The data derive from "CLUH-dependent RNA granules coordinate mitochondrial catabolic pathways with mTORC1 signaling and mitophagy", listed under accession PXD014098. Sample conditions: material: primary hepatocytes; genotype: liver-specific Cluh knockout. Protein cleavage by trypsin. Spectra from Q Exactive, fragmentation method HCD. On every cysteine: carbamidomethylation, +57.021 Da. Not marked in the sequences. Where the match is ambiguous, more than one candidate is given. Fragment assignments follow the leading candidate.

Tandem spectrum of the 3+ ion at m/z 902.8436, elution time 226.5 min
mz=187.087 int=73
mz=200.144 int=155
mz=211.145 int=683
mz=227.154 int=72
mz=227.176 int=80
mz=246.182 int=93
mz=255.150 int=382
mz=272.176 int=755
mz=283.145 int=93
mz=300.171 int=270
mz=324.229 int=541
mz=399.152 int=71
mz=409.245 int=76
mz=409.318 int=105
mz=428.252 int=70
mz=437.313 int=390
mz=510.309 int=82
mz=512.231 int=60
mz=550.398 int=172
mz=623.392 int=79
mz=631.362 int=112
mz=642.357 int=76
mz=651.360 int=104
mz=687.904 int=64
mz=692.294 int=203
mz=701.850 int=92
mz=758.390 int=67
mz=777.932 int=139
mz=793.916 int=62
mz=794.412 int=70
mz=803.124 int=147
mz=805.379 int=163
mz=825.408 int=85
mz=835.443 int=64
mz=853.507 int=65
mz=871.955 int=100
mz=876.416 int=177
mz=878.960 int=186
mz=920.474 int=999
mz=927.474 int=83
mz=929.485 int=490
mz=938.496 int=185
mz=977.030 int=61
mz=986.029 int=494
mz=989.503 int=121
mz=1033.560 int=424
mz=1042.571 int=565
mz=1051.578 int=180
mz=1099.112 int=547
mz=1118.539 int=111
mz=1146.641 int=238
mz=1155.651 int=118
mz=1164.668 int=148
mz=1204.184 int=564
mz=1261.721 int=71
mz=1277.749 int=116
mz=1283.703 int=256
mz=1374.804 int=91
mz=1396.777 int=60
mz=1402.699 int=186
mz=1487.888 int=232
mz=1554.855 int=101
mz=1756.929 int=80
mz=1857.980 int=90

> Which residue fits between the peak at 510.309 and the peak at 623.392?
The residue matching the gap of 113.083 is leucine or isoleucine (L/I), residue mass 113.084.

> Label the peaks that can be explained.
246.182 y(2); 409.245 y(3); 920.474 y(8); 1033.560 y(9); 1146.641 y(10); 1283.703 y(11); 642.357 y(11) 2+; 1396.777 y(12); 1554.855 y(14); 777.932 y(14) 2+; 835.443 y(15) 2+; 1756.929 y(16); 878.960 y(16) 2+; 1857.980 y(17); 929.485 y(17) 2+; 986.029 y(18) 2+; 1042.571 y(19) 2+; 1099.112 y(20) 2+; 1155.651 y(21) 2+; 1204.184 y(22) 2+; 803.124 y(22) 3+; 300.171 b(2); 510.309 b(4); 623.392 b(5); 977.030 y(18)-H2O 2+; 272.176 a(2); 211.145 LP internal; 227.176 II internal; 324.229 LPI internal; 399.152 PGDE internal; 437.313 LPII internal; 550.398 PIILL internal

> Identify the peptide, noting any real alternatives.
WLPIILLTSDGTIHLLPGDELYVK - 99%